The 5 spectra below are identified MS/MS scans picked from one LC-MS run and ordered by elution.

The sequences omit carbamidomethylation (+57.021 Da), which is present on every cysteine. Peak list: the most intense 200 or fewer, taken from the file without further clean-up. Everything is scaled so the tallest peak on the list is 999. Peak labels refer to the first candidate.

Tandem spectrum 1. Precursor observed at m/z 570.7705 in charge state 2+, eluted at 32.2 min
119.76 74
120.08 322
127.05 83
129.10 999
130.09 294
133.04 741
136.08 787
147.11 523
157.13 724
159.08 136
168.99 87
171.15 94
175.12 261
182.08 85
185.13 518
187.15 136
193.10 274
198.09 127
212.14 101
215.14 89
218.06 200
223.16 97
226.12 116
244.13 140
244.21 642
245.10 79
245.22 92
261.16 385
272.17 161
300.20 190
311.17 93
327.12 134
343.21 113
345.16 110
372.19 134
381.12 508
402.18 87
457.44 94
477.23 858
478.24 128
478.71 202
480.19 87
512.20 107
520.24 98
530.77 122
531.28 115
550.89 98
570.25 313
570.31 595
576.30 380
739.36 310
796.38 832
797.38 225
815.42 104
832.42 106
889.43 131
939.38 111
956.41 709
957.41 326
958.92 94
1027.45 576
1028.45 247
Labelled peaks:
- y1 +K, 147.11
- y2 +N, 261.16
- y4 +SE, 477.23
- y5 +V, 576.30
- y6 +Y, 739.36
- y7 +G, 796.38
- y8 +C, 956.41
- y8++, 478.71
- y9 +A, 1027.45
- b2 +IA, 185.13
- b3 +C, 345.16
- b4 +G, 402.18
- y1-H2O, 129.10
- y1-NH3, 130.09
- y2-NH3, 244.13
- y3-H2O, 372.19
- y8-NH3, 939.38
- a2, 157.13
- CG internal, 218.06
- CGY internal, 381.12
- CGYV internal, 480.19
- immonium C(cam), 133.04
- immonium Y, 136.08
- y4 13C, 478.24
- y7 13C, 797.38
- y8 13C, 957.41
- y9 13C, 1028.45
Candidate sequences:
- IACGYVSENK: secure

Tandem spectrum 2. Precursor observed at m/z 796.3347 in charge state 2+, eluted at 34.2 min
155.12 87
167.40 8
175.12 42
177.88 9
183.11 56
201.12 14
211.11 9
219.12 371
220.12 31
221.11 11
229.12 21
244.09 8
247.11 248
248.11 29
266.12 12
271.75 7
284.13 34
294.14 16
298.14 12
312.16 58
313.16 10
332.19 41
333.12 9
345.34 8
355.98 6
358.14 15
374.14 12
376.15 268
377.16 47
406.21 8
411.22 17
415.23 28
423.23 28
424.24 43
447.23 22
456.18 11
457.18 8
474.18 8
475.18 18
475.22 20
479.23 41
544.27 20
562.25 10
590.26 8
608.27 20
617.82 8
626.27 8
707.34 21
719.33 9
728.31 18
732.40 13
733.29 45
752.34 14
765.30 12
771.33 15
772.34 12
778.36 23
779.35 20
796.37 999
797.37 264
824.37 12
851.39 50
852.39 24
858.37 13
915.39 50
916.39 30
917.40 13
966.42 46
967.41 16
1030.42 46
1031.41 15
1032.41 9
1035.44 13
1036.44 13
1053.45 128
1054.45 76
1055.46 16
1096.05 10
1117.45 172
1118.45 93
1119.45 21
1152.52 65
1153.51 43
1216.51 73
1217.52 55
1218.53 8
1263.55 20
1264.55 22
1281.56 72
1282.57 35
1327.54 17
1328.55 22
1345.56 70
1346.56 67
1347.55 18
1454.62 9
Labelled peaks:
- y3 +GQK, 332.19
- y4 +M[+15.9949], 479.23
- y5 +E, 608.27
- y6 +Y, 771.33
- y7 +S, 858.37
- y8 +G, 915.39
- y9 +D, 1030.42
- y10 +S, 1117.45
- y11 +V, 1216.51
- y12 +E, 1345.56
- b2 +M[+15.9949]V, 247.11
- b3 +E, 376.15
- b4 +V, 475.22
- b5 +S, 562.25
- y4-CH4SO, 415.23
- y5-CH4SO, 544.27
- y5-H2O, 590.26
- y6-CH4SO, 707.34
- y8-CH4SO, 851.39
- y9-CH4SO, 966.42
- y10-CH4SO, 1053.45
- y11-CH4SO, 1152.52
- y12-CH4SO, 1281.56
- y12-H2O, 1327.54
- b2-CH4SO, 183.11
- b3-CH4SO, 312.16
- b3-H2O, 358.14
- b4-CH4SO, 411.22
- a2, 219.12
- a4, 447.23
- VE-CO internal, 201.12
- VE-H2O internal, 211.11
- VE internal, 229.12
- M[+15.9949]GQ internal, 333.12
- a2 13C, 220.12
- b2 13C, 248.11
- b3-CH4SO 13C, 313.16
- b3 13C, 377.16
- y6 13C, 772.34
- y8-CH4SO 13C, 852.39
- y8 13C, 916.39
- y8 13C2, 917.40
- y9-CH4SO 13C, 967.41
- y9 13C, 1031.41
- y9 13C2, 1032.41
- y10-CH4SO 13C, 1054.45
- y10-CH4SO 13C2, 1055.46
- y10 13C, 1118.45
- y10 13C2, 1119.45
- y11-CH4SO 13C, 1153.51
- y11 13C, 1217.52
- y11 13C2, 1218.53
- y12-CH4SO 13C, 1282.57
- y12-H2O 13C, 1328.55
- y12 13C, 1346.56
Candidate sequences:
- M[+15.9949]VEVSDGSYEM[+15.9949]GQK: secure

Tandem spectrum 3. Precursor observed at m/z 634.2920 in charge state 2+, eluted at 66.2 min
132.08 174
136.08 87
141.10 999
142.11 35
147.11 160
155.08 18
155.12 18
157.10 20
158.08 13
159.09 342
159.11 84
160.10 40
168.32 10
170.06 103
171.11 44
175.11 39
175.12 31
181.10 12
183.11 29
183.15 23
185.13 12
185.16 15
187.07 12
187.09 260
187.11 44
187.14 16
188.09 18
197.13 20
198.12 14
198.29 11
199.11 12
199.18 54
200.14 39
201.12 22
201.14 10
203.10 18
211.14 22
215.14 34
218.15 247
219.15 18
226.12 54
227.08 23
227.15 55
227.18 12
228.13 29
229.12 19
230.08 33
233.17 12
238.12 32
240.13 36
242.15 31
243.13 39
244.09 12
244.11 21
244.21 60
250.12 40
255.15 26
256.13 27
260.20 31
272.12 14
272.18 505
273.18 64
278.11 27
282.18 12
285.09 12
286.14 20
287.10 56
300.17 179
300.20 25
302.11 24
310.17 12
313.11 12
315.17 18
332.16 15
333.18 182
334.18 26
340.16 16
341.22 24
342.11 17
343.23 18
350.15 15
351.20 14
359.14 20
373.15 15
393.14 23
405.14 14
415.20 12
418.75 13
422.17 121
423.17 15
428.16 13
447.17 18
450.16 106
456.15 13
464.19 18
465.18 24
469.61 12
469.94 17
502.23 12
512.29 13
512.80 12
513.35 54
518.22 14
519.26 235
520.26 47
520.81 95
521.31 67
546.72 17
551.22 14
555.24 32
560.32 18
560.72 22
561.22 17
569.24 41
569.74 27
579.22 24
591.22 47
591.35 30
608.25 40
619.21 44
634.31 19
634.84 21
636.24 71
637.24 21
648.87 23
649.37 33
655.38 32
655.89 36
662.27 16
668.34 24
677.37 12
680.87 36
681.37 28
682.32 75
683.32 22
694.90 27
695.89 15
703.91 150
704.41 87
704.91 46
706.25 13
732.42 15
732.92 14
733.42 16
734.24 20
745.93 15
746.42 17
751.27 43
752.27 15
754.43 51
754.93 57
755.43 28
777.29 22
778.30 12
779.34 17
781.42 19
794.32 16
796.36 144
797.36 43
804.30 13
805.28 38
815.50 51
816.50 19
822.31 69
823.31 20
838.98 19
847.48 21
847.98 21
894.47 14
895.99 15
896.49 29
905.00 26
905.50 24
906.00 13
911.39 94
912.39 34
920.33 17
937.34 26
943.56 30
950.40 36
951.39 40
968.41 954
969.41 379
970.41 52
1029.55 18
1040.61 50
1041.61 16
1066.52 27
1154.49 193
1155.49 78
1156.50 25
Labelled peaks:
- y1 +K, 147.11
- y2 +A, 218.15
- y3 +D, 333.18
- y4 +W, 519.26
- y5 +Y, 682.32
- y6 +N, 796.36
- y7 +D, 911.39
- y8 +G, 968.41
- y9 +W, 1154.49
- b2 +LW, 300.17
- y2-H2O, 200.14
- y2-NH3, 201.12
- y3-H2O, 315.17
- y4-NH3, 502.23
- y6-NH3, 779.34
- y8-H2O, 950.40
- y8-NH3, 951.39
- b5-NH3, 569.24
- a2, 272.18
- DA internal, 187.07
- DN internal, 230.08
- WG internal, 244.11
- NY-CO internal, 250.12
- NY internal, 278.11
- GDN internal, 287.10
- WD internal, 302.11
- YW internal, 350.15
- WGD internal, 359.14
- WDA internal, 373.15
- DNY internal, 393.14
- GDNY internal, 450.16
- NYW internal, 464.19
- YWD internal, 465.18
- DNYW internal, 579.22
- immonium Y, 136.08
- immonium W, 159.09
- immonium W 13C, 160.10
- y2-H2O 13C, 201.14
- y2 13C, 219.15
- a2 13C, 273.18
- y3 13C, 334.18
- y4 13C, 520.26
- y5 13C, 683.32
- y6 13C, 797.36
- y7 13C, 912.39
- y8 13C, 969.41
- y8 13C2, 970.41
- y9 13C, 1155.49
- y9 13C2, 1156.50
Candidate sequences:
- LWGDNYWDAK: secure

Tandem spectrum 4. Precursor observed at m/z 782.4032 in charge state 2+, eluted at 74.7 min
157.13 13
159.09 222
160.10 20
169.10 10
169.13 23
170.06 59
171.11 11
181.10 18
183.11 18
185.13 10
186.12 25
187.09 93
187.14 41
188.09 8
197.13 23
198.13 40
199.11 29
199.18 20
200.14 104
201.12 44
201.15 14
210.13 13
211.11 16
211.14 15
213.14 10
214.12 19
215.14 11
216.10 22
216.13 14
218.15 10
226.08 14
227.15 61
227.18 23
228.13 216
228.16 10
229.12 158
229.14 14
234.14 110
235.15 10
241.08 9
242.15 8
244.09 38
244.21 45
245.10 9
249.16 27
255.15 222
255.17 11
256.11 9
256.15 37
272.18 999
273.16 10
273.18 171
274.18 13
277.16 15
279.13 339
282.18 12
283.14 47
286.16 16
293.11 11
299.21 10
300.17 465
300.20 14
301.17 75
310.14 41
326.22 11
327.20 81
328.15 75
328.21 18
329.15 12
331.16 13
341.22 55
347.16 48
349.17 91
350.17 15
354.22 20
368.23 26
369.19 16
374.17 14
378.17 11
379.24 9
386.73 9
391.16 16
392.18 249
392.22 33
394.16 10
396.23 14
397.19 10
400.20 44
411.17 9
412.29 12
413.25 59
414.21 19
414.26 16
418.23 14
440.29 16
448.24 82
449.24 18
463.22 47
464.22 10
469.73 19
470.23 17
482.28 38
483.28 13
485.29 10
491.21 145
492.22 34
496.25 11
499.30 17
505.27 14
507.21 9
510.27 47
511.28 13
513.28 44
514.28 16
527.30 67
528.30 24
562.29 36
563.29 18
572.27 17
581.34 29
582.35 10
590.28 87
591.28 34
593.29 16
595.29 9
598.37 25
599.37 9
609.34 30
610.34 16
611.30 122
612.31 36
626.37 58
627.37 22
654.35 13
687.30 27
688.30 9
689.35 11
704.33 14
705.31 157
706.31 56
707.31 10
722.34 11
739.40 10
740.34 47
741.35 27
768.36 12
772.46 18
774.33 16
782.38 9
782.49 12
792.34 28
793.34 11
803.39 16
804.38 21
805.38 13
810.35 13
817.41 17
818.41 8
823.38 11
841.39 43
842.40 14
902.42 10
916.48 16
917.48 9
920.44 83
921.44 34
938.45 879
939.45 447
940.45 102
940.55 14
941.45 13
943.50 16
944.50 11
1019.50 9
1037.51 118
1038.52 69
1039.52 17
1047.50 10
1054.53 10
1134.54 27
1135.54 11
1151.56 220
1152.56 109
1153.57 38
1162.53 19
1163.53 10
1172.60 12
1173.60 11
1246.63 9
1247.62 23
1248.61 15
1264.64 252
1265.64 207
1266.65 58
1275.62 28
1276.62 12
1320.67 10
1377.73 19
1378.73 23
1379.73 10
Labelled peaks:
- y2 +SK, 234.14
- y3 +D, 349.17
- y4 +V, 448.24
- y5 +Y, 611.30
- y6 +E, 740.34
- y7 +T, 841.39
- y8 +P, 938.45
- y8++, 469.73
- y9 +V, 1037.51
- y10 +N, 1151.56
- y11 +I, 1264.64
- y12 +I, 1377.73
- b2 +WI, 300.17
- b3 +I, 413.25
- b4 +N, 527.30
- b5 +V, 626.37
- y2-H2O, 216.13
- y3-H2O, 331.16
- y5-H2O, 593.29
- y6-H2O, 722.34
- y7-H2O, 823.38
- y8-H2O, 920.44
- y9-H2O, 1019.50
- y10-NH3, 1134.54
- y11-H2O, 1246.63
- y11-NH3, 1247.62
- b4-NH3, 510.27
- b5-NH3, 609.34
- a2, 272.18
- a4, 499.30
- a5, 598.37
- VP-CO internal, 169.13
- PT-CO internal, 171.11
- PT-H2O internal, 181.10
- NV-CO internal, 186.12
- VP internal, 197.13
- PT internal, 199.11
- II-CO internal, 199.18
- NV internal, 214.12
- II internal, 227.18
- IN internal, 228.13
- EY internal, 293.11
- PTE-H2O internal, 310.14
- INV internal, 327.20
- PTE internal, 328.15
- IIN internal, 341.22
- EYV-H2O internal, 374.17
- YVD internal, 378.17
- EYV internal, 392.18
- TEY internal, 394.16
- IINV internal, 440.29
- PTEY internal, 491.21
- EYVD internal, 507.21
- PTEYV internal, 590.28
- PTEYVD internal, 705.31
- immonium W, 159.09
- immonium W 13C, 160.10
- IN internal 13C, 229.14
- y2 13C, 235.15
- a2 13C, 273.18
- a2 13C2, 274.18
- b2 13C, 301.17
- INV internal 13C, 328.21
- PTE internal 13C, 329.15
- y3 13C, 350.17
- b3 13C, 414.26
- y4 13C, 449.24
- y8++ 13C, 470.23
- PTEY internal 13C, 492.22
- b4-NH3 13C, 511.28
- b4 13C, 528.30
- PTEYV internal 13C, 591.28
- a5 13C, 599.37
- b5-NH3 13C, 610.34
- y5 13C, 612.31
- b5 13C, 627.37
- PTEYVD internal 13C, 706.31
- PTEYVD internal 13C2, 707.31
- y6 13C, 741.35
- y7 13C, 842.40
- y8-H2O 13C, 921.44
- y8 13C, 939.45
- y8 13C2, 940.45
- y8 13C3, 941.45
- y9 13C, 1038.52
- y9 13C2, 1039.52
- y10-NH3 13C, 1135.54
- y10 13C, 1152.56
- y10 13C2, 1153.57
- y11 13C, 1265.64
- y11 13C2, 1266.65
- y12 13C, 1378.73
- y12 13C2, 1379.73
Candidate sequences:
- WIINVPTEYVDSK: secure

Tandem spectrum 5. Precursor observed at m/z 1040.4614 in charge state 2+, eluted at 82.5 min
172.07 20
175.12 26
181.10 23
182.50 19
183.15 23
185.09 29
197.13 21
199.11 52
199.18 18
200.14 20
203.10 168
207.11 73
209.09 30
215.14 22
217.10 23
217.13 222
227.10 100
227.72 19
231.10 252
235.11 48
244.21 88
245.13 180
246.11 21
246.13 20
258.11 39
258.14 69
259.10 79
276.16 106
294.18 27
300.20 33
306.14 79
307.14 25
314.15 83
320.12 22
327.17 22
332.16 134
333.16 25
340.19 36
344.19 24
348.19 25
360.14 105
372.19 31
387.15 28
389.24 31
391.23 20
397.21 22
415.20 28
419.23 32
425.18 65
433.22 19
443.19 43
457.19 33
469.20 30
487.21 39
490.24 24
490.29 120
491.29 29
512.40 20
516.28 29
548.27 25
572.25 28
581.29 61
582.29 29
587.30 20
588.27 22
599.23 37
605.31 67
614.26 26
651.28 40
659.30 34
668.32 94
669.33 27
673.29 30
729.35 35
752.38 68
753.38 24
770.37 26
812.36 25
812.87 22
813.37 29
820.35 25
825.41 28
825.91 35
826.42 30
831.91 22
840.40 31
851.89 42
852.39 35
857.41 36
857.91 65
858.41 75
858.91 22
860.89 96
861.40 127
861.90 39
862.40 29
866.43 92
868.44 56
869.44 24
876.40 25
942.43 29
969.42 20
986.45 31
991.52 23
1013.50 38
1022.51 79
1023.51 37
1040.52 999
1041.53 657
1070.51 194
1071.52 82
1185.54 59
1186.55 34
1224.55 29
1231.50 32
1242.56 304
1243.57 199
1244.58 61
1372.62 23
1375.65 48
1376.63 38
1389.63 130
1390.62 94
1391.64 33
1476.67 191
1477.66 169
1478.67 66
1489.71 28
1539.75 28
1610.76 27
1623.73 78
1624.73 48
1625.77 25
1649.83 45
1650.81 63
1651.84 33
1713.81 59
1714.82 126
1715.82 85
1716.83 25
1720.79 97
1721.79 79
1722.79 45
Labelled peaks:
- y2 +EK, 276.16
- y3 +I, 389.24
- y4 +T, 490.29
- y5 +D, 605.31
- y6 +F, 752.38
- y7 +N, 866.43
- y8 +F, 1013.50
- y9 +G, 1070.51
- y10 +D, 1185.54
- y11 +G, 1242.56
- y12 +F, 1389.63
- y13 +S, 1476.67
- y14 +F, 1623.73
- y14++, 812.36
- y15 +P, 1720.79
- y15++, 860.89
- b2 +TE, 231.10
- b3 +E, 360.14
- b4 +P, 457.19
- y2-H2O, 258.14
- y5-H2O, 587.30
- y11-H2O, 1224.55
- y15-H2O++, 851.89
- b6-H2O, 673.29
- b7-H2O, 820.35
- a2, 203.10
- TI-H2O internal, 197.13
- EP-CO internal, 199.11
- FS-CO internal, 207.11
- EP-H2O internal, 209.09
- TI internal, 215.14
- FS-H2O internal, 217.10
- PF-CO internal, 217.13
- EP internal, 227.10
- FS internal, 235.11
- PF internal, 245.13
- PFS-H2O internal, 314.15
- FGD internal, 320.12
- PFS internal, 332.16
- PFSFGD internal, 651.28
- PFS internal 13C, 333.16
- y4 13C, 491.29
- y6 13C, 753.38
- y14++ 13C, 812.87
- y14++ 13C2, 813.37
- y15-H2O++ 13C, 852.39
- y15++ 13C, 861.40
- y15++ 13C2, 861.90
- y15++ 13C3, 862.40
- y9 13C, 1071.52
- y10 13C, 1186.55
- y11 13C, 1243.57
- y11 13C2, 1244.58
- y12 13C, 1390.62
- y13 13C, 1477.66
- y13 13C2, 1478.67
- y14 13C, 1624.73
- y15 13C, 1721.79
- y15 13C2, 1722.79
Candidate sequences:
- TEEPFSFGDGFNFDTIEK: secure

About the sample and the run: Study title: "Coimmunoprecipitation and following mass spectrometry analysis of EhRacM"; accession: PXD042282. Origin (species): Entamoeba histolytica HM-1:IMSS. Experimental condition: strain: HM-1:IMSS; material: trophozoites; genotype: HA-EhRacM overexpression; treatment: DSP crosslinking; medium: BIS medium; extract: anti-HA co-immunoprecipitation eluate. The protease here was trypsin. Mass spectrometer: Orbitrap Fusion Lumos.